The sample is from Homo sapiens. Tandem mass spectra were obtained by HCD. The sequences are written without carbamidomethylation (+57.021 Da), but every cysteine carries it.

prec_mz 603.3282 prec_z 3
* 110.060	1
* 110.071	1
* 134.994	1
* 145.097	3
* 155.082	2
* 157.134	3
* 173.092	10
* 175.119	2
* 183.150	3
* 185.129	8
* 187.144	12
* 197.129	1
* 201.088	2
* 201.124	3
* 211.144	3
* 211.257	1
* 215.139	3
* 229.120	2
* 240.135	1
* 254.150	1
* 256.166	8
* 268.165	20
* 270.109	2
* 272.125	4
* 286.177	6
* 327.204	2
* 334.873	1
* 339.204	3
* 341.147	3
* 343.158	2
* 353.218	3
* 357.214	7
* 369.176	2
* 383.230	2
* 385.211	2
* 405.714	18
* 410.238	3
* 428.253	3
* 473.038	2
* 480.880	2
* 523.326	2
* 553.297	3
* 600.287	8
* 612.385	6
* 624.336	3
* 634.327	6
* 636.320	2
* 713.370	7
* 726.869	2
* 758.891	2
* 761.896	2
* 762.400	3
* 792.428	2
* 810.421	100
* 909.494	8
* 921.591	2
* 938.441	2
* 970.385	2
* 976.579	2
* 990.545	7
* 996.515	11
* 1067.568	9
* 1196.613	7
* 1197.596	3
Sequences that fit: {"ATLAALAEASVPLSNSHR": 0.99}
Elemental formula: C77H130N24O26 | Theoretical neutral mass: 1806.9588 Da | Matched intensity: 82% | Source protein: GA-binding protein subunit beta-2 (GABPB2, Q8TAK5) | Protein positions: 226-243 | Measured neutral mass: 1806.963 Da
Peak annotations:
m/z 175.119: y1
m/z 600.287: y5
m/z 713.370: y6
m/z 810.421: y7
m/z 405.714: y7 2+
m/z 909.494: y8
m/z 996.515: y9
m/z 1067.568: y10
m/z 1196.613: y11
m/z 634.327: y12 2+
m/z 761.896: y15 2+
m/z 173.092: b2
m/z 286.177: b3
m/z 357.214: b4
m/z 428.253: b5
m/z 155.082: b2-H2O
m/z 268.165: b3-H2O
m/z 339.204: b4-H2O
m/z 410.238: b5-H2O
m/z 523.326: b6-H2O
m/z 145.097: a2
m/z 157.134: int LA-CO
m/z 183.150: int PL-CO
m/z 185.129: int LA
m/z 187.144: int TL-CO
m/z 197.129: int VP
m/z 201.088: int AE
m/z 201.124: int LS
m/z 211.144: int PL
m/z 215.139: int TL
m/z 256.166: int LAA
m/z 272.125: int AEA
m/z 327.204: int AALA
m/z 385.211: int ALAE
m/z 110.071: immonium H
m/z 762.400: y15 2+ isotope